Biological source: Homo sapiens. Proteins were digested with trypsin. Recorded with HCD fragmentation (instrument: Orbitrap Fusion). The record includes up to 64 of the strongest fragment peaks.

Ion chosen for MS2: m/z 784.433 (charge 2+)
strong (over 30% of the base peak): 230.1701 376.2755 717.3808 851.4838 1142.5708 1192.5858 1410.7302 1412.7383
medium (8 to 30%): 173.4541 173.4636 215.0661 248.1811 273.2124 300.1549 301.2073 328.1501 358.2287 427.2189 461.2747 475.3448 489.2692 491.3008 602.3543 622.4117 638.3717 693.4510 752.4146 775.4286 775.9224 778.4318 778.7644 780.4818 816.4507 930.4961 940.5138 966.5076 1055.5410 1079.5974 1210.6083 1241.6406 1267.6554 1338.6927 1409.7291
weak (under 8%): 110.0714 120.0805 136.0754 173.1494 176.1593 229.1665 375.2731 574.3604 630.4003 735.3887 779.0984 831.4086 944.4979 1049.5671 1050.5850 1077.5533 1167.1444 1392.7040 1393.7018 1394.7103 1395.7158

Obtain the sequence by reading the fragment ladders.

The precursor has m/z 784.433 and charge 2+, which gives a neutral mass of 1566.851 Da.

y-ion ladder, read starting at the C-terminus, from H2O plus a proton (19.018):
y1 376.2755: +357.2577 = K(+229.16)
y2 491.3008: +115.0253 = D
y3 638.3717: +147.0709 = F
y4 752.4146: +114.0429 = N
y5 851.4838: +99.0692 = V
y6 966.5076: +115.0238 = D
y7 1079.5974: +113.0898 = L/I
y9 1267.6554: +188.0580 = a gap, perhaps G + M
Delta (MH+ - last y): 300.20 = A with the terminal +229.16

The b series is read from the N-terminus and starts from a proton (1.007):
b1 301.2073: +300.2000 = A with the terminal +229.16
b2 358.2287: +57.0214 = G
b3 489.2692: +131.0405 = M
b4 602.3543: +113.0851 = L/I
b5 717.3808: +115.0265 = D
b6 816.4507: +99.0699 = V
b7 930.4961: +114.0454 = N
b8 1077.5533: +147.0572 = F
b9 1192.5858: +115.0325 = D
Last b ion to whole peptide (MH+, less water): 357.26 = K(+229.16)

The matched sequence, (+229.16)-AGMLDVNFDK(+229.16), has a theoretical mass of 1566.848 Da. Caveat: nothing in these steps tells L from I.

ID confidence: 0.99
Peak assignments:
- 376.2755: y1
- 230.1701: intact tag
- 717.3808: b5
- 1192.5858: b9
- 851.4838: y5
- 489.2692: b3
- 752.4146: y4
- 966.5076: y6
- 775.9224: parent-NH3++
- 816.4507: b6
- 1267.6554: y9
- 930.4961: b7
- 602.3543: b4
- 301.2073: b1
- 638.3717: y3
- 1079.5974: y7
- 461.2747: a3
- 358.2287: b2
- 775.4286: parent-H2O++
- 273.2124: a1
- 491.3008: y2
- 1077.5533: b8
- 1049.5671: a8
- 735.3887: y4-NH3
- 574.3604: a4
- 120.0805: F immonium